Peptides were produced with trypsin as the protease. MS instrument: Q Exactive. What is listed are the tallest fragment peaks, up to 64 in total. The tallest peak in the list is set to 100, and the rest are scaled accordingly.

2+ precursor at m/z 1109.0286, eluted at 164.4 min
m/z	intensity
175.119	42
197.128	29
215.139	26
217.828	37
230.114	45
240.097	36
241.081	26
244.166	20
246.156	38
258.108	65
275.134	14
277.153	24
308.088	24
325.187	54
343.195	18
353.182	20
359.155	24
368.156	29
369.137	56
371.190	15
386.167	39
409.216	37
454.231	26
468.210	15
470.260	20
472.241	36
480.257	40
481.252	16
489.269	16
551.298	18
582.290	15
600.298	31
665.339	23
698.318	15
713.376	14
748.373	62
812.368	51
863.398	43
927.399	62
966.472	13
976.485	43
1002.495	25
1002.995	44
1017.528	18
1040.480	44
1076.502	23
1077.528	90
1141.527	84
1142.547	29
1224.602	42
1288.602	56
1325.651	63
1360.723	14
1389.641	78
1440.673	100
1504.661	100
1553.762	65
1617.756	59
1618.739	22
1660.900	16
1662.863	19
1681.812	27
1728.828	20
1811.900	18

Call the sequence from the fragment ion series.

Precursor record: m/z 1109.0286 | charge 2+ | neutral mass 2216.043 Da.

y-ion series, C-terminus onward, starting at 19.018 (water plus a proton):
y1 175.119: +156.101 = R
y2 246.156: +71.037 = A
y3 409.216: +163.060 = Y
y4 480.257: +71.041 = A
y5 551.298: +71.041 = A
y6 665.339: +114.041 = N
y7 812.368: +147.029 = M(+15.99)
y8 927.399: +115.031 = D
y9 1040.480: +113.081 = L/I
y10 1141.527: +101.047 = T
y11 1288.602: +147.075 = F
y12 1389.641: +101.039 = T
y13 1504.661: +115.020 = D
y14 1617.756: +113.095 = L/I
MH+ exceeds the last y ion by 599.29, corresponding to a gap (residues unknown)

b series, read from the N-terminus, beginning at a proton (1.007):
b2 215.139: +214.132 = a gap, perhaps L/I + T
b3 343.195: +128.056 = Q
b4 472.241: +129.046 = E
b5 600.298: +128.057 = Q
b6 713.376: +113.078 = L/I

These steps get as far as [214.132 Da]QEQLDTFTLDM[Oxidation]NAAYAR, leaving the gaps open. L = Leu or Ile.

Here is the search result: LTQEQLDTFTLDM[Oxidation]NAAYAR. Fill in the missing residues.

The gap of 214.132 is LT, calculated 214.132.
Calculated mass 2216.042 Da; observed 2216.043 Da.

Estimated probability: 99%
Matched peaks: 175.119 is y1; 197.128 is b2-H2O; 215.139 is b2; 230.114 is TQ internal; 240.097 is QE-H2O internal; 246.156 is y2; 258.108 is QE internal; 325.187 is b3-H2O; 343.195 is b3; 353.182 is EQL-H2O internal; 359.155 is TQE internal; 368.156 is QEQ-H2O internal; 371.190 is EQL internal; 386.167 is QEQ internal; 409.216 is y3; 454.231 is b4-H2O; 472.241 is b4; 480.257 is y4; 551.298 is y5; 582.290 is b5-H2O; 600.298 is b5; 665.339 is y6; 713.376 is b6; 748.373 is y7-CH4SO; 812.368 is y7; 863.398 is y8-CH4SO; 927.399 is y8; 976.485 is y9-CH4SO; 1040.480 is y9; 1077.528 is y10-CH4SO; 1141.527 is y10; 1224.602 is y11-CH4SO; 1288.602 is y11; 1325.651 is y12-CH4SO; 1389.641 is y12; 1440.673 is y13-CH4SO; 1504.661 is y13; 1553.762 is y14-CH4SO; 1617.756 is y14; 1681.812 is y15-CH4SO